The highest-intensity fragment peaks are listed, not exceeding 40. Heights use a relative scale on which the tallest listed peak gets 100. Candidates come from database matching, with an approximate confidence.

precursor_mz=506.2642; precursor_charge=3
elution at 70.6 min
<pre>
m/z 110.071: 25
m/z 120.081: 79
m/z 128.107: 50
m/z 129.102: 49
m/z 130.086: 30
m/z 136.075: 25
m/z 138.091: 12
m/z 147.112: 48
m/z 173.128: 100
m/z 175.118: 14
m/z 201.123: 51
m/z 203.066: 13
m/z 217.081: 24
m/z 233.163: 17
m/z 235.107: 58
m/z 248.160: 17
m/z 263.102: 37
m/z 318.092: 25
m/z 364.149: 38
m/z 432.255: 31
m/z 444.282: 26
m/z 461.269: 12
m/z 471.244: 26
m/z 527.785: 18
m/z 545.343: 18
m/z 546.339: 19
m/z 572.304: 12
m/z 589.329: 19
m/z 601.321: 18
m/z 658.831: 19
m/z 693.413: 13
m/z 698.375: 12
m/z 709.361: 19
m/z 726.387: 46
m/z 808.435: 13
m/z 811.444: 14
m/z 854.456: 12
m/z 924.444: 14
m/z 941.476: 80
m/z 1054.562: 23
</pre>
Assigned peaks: 147.112 y1; 461.269 y4; 589.329 y5; 726.387 y6; 941.476 y8; 471.244 y8^2+; 1054.562 y9; 527.785 y9^2+; 601.321 y10^2+; 658.831 y11^2+; 709.361 y12^2+; 201.123 b2; 129.102 y1-H2O; 130.086 y1-NH3; 572.304 y5-NH3; 924.444 y8-NH3; 173.128 a2; 217.081 internal TD; 235.107 internal DF-CO; 263.102 internal DF; 364.149 internal TDF; 110.071 imm(H); 120.081 imm(F)
Match: VTDFLSQHQNSIK
Confidence: firm, 99%
Mods: none
Share of listed intensity explained: 72%
Backbone bonds with an ion: 9 of 12
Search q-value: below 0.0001
From protein: Ribosome assembly protein 1 (RIA1, P53893)
Location: 796-808
Observed mass: 1515.771 Da

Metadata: Organism of origin: Saccharomyces cerevisiae. Sample conditions: material: whole cell lysate, affinity pulldown eluate; medium: YPD; time: mid-exponential phase. For digestion, trypsin was used. Acquisition was done on Q Exactive.